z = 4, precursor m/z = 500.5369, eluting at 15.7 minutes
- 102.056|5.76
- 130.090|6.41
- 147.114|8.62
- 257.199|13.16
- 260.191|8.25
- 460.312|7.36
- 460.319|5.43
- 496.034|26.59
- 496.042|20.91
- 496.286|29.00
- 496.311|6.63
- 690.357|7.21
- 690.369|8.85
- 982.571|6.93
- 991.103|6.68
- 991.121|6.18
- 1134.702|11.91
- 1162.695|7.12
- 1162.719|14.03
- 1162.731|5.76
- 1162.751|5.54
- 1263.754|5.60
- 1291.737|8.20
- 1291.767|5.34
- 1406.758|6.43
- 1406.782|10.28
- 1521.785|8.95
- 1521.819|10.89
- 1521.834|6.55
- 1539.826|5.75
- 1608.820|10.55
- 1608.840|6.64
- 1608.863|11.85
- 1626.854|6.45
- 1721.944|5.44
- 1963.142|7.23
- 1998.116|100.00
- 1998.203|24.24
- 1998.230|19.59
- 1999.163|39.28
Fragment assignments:
147.11	y1+ +K
460.31	y4+ +SIL
690.37	y6+ +DD
1539.83	b13+
1626.85	b14+ +S
1162.70	b10-H2O+
1291.74	b11-H2O+
1406.78	b12-H2O+
1521.82	b13-H2O+
1608.84	b14-H2O+
1721.94	b15-H2O+
102.06	a1+
496.03	parent-H2O++++
496.29	parent-NH3++++
Candidates:
* ELKRIARELAEDDSILK, probability 0.90
Modifications: none; Molecular formula: C86H151N25O29; Error: +3.8 ppm; Matched intensity: 28%; Cleavages seen: 4 of 16; Protein match: ATP synthase F(0) complex subunit e, mitochondrial (ATP5ME, P56385); Residues: 53-69; Order taken from the database: E1-E11

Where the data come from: The specimen is from Homo sapiens. Sample conditions: run type: fraction series; strain: IHW09090; material: HLA-homozygous B lymphoblastoid cells; medium: RPMI with 15% fetal bovine serum and sodium pyruvate; extract: HLA-DQ-bound peptides (SPVL3 antibody affinity eluate); fraction: RP-HPLC fraction 22. No protease was added before measurement. The experiment used TripleTOF 5600 as its mass spectrometer.